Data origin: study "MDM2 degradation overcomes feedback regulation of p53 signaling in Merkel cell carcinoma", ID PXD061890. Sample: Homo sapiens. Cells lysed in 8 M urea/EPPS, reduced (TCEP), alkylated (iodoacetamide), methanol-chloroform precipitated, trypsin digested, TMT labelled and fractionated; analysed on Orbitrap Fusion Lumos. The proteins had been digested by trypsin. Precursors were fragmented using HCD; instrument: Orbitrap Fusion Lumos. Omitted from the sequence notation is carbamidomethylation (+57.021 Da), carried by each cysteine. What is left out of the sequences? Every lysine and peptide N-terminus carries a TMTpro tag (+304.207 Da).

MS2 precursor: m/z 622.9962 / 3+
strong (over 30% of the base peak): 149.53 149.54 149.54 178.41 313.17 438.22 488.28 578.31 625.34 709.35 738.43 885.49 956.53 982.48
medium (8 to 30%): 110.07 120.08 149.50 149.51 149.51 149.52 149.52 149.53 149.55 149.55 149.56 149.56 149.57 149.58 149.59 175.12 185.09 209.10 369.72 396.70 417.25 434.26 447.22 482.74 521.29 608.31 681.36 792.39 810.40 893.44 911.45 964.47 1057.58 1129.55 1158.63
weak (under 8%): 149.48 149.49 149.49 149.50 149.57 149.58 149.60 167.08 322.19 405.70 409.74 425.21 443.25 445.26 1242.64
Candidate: ESGMTTAFIHALER
Confidence in the match: confident
Mods: only the fixed ones | Chemical formula: C75[13C]7H132N20[15N]2O25S | Bonds covered: 12 of 13 | From protein: DENN domain-containing protein 4C (DENND4C, Q5VZ89) | Protein positions: 1262-1275
Fragment matches:
- 110.07: Imm-H
- 120.08: Imm-F
- 175.12: y1
- 209.10: int(HA)
- 313.17: y5++
- 322.19: int(IHA)
- 369.72: y6++
- 417.25: y3
- 434.26: b1
- 443.25: y7++
- 488.28: y4
- 521.29: b2
- 578.31: b3
- 608.31: y5-NH3
- 625.34: y5
- 681.36: a4
- 709.35: b4
- 738.43: y6
- 792.39: b5-H2O
- 810.40: b5
- 885.49: y7
- 893.44: b6-H2O
- 911.45: b6
- 956.53: y8
- 964.47: b7-H2O
- 982.48: b7
- 1057.58: y9
- 1129.55: b8
- 1158.63: y10
- 1242.64: b9